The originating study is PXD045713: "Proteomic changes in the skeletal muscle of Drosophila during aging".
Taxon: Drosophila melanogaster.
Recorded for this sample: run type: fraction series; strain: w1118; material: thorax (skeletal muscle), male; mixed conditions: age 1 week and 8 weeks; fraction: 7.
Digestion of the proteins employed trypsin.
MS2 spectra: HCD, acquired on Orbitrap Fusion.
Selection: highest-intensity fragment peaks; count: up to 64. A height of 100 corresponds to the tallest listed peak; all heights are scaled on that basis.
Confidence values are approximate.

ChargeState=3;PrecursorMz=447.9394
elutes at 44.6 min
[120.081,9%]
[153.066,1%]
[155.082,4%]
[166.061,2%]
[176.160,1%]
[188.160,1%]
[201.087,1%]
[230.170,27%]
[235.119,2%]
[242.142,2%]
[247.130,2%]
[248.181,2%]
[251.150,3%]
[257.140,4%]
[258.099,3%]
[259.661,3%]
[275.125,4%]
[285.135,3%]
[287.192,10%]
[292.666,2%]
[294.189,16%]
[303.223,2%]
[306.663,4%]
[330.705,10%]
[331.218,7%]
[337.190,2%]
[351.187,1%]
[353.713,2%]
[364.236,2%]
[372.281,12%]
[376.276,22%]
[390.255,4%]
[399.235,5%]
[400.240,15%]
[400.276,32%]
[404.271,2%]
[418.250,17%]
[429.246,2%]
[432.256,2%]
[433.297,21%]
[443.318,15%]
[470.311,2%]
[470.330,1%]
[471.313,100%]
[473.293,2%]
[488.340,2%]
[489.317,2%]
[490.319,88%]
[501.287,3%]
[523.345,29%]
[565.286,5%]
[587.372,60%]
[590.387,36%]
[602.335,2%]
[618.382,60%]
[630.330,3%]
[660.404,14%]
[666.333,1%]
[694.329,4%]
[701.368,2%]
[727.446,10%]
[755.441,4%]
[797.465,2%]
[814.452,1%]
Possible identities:
1. [TMT6plex]-GLAFHPGGK[TMT6plex], 99%
Elemental formula: C57[13C]8H102N14[15N]2O14; Error: -0.5 ppm; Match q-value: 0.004; Species: Drosophila melanogaster; Neutral mass: 1340.796 Da; Order not fixed by the main ion series: none
Explained peaks: 376.276 (y1), 433.297 (y2), 490.319 (y3), 587.372 (y4), 294.189 (y4^2), 287.192 (b1), 400.276 (b2), 471.313 (b3), 618.382 (b4), 755.441 (b5), 473.293 (y3-17), 372.281 (a2), 443.318 (a3), 590.387 (a4), 727.446 (a5), 155.082 (internal PG), 235.119 (internal HP), 257.140 (internal FH-28), 285.135 (internal FH), 120.081 (F immonium), 230.170 (whole tag)